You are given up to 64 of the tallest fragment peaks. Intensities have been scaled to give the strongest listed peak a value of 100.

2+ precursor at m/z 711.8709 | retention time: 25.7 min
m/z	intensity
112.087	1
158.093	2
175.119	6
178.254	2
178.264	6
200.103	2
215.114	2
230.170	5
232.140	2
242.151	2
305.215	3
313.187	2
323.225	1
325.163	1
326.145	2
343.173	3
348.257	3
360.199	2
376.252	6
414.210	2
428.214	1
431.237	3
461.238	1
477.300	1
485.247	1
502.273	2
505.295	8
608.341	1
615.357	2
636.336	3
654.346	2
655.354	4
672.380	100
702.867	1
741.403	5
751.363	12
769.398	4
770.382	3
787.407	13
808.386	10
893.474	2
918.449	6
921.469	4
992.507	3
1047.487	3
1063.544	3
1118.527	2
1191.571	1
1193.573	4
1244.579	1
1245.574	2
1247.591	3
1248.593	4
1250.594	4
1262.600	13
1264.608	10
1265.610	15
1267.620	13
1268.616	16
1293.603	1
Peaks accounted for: {"y1": 175.119, "y2": 232.140, "y3": 360.199, "y4": 431.237, "y5": 502.273, "y6": 615.357, "y7": 672.380, "y8": 787.407, "y9": 918.449, "y10": 1047.487, "b1": 376.252, "b2": 505.295, "b3": 636.336, "b4": 751.363, "b5": 808.386, "b6": 921.469, "b7": 992.507, "b8": 1063.544, "y1-NH3": 158.093, "y2-NH3": 215.114, "y3-NH3": 343.173, "y4-NH3": 414.210, "y5-NH3": 485.247, "y7-NH3": 655.354, "y8-NH3": 770.382, "a1": 348.257, "a2": 477.300, "a3": 608.341, "a6": 893.474, "precursor-H2O 2+": 702.867, "int AQ": 200.103, "int GLA": 242.151, "int GLAA": 313.187, "Imm-R-NH3": 112.087, "cleaved tag": 305.215}
Likeliest peptide: [TMTpro]-AEMN[Deamidated]GLAAQGR [99%]
PTMs: a TMTpro tag on the N-terminus and deamidation on N4; Theoretical neutral mass: 1421.7258 Da; Mass error: +1.0 ppm; Intensity explained: 65%; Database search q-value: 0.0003; Source protein: Fructose-bisphosphate aldolase C (Aldoc, P05063); Protein positions: 332-342; Observed mass: 1421.727 Da

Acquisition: Species sampled: Mus musculus. Sample details: material: heart. Protease: trypsin. Data were collected with HCD fragmentation on Orbitrap Fusion Lumos.